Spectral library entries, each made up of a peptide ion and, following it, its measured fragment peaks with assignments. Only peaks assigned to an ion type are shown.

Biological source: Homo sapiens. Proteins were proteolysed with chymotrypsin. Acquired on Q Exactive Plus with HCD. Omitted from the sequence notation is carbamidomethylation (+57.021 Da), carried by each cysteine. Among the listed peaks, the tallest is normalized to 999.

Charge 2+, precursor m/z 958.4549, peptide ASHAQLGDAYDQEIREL
110.071 354 imm H
209.103 210 internal-HA
278.124 284 b3-H2O
296.135 826 b3
337.160 101 internal-HAQ
339.177 148 a4
367.172 669 b4
417.244 161 y3
477.218 81 b5-H2O
495.230 672 b5
530.329 228 y4
580.319 123 a6
590.305 75 b6-H2O
608.314 458 b6
665.339 94 b7
780.360 175 b8
787.428 379 y6
828.390 77 b15²⁺
851.394 103 b9
879.423 594 y15²⁺
892.912 93 b16²⁺
902.453 184 y7
922.938 107 y16²⁺
949.455 183 p-H2O²⁺
949.951 269 p-NH3²⁺
1065.517 194 y8
1129.484 100 b11
1136.557 420 y9
1251.585 161 y10
1308.604 999 y11
1421.688 555 y12
1532.724 212 y13-NH3
1549.747 397 y13
1620.782 424 y14
Estimated probability: 0.99